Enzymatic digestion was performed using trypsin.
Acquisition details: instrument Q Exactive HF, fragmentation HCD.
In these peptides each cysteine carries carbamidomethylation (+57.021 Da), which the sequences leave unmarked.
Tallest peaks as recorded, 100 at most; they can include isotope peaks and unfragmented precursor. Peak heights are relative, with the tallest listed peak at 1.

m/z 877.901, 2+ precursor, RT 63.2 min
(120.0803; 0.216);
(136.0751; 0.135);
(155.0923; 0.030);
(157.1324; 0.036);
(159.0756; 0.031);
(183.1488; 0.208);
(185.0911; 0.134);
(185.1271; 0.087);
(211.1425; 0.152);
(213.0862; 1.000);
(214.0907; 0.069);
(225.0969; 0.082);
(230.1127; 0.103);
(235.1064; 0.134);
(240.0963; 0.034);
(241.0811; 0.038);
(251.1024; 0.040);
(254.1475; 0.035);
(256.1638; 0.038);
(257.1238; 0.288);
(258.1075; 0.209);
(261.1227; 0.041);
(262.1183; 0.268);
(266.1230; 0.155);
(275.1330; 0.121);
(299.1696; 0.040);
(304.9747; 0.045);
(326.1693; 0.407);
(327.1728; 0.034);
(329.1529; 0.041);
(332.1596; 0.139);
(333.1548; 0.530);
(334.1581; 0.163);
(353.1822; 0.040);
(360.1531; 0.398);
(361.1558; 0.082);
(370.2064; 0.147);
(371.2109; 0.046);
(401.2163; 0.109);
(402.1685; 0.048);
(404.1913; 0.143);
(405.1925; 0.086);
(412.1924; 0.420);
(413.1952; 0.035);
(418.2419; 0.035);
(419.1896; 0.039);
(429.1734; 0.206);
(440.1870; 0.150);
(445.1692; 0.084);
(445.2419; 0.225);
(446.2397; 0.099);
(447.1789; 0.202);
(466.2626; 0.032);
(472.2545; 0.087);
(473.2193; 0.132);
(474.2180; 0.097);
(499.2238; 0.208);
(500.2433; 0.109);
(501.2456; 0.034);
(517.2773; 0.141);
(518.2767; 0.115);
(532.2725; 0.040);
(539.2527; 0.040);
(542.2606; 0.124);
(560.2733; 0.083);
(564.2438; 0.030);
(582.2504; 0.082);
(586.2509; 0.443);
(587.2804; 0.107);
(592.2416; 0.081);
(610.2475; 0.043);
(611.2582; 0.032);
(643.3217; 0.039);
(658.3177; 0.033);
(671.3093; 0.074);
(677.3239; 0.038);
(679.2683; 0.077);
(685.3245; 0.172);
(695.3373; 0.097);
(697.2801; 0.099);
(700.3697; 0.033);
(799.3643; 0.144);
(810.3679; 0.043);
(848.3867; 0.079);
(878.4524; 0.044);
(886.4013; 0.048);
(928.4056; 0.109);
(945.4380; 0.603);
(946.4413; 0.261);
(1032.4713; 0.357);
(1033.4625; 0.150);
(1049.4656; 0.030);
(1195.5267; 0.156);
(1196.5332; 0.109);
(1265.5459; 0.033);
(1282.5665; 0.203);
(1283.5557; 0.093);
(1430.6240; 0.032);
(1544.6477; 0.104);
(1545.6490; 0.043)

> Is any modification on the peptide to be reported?
None to report.

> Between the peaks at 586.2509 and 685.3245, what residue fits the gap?
The observed gap, 99.0736, agrees with the residue mass of valine (V), 99.0684.

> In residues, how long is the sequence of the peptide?
Number of residues: 15.

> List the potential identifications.
1. LPDFSYSPYVSSHQQ, 0.99

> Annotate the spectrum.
[(120.08, "imm. F"), (136.08, "imm. Y"), (183.15, "a2"), (211.14, "b2"), (257.12, "y2-H2O"), (258.11, "y2-NH3"), (275.13, "y2"), (326.17, "b3"), (327.17, "b3 13C"), (360.15, "internal-PDF"), (361.16, "internal-PDF 13C"), (412.19, "y3"), (413.20, "y3 13C"), (440.19, "internal-SSHQ"), (473.22, "y8++"), (499.22, "y4"), (532.27, "a5"), (542.26, "b5-H2O"), (560.27, "b5"), (586.25, "y5"), (610.25, "internal-PDFSY"), (671.31, "internal-PYVSSH"), (685.32, "y6"), (697.28, "internal-PDFSYS"), (810.37, "b7"), (848.39, "y7"), (928.41, "y8-NH3"), (945.44, "y8"), (946.44, "y8 13C"), (1032.47, "y9"), (1195.53, "y10"), (1196.53, "y10 13C"), (1265.55, "y11-NH3"), (1282.57, "y11"), (1544.65, "y13"), (1545.65, "y13 13C")]

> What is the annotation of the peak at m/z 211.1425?
What appears at m/z 211.1425 is b2, namely the first 2 residues (LP), charge 1+.

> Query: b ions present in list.
b2, b3, b5 and b7.

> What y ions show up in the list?
y2, y3, y4, y5, y6, y7, y8, y9, y10, y11 and y13.

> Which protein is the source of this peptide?
S100P-binding protein (S100pbp, Q9D5K4), residues 382 to 396.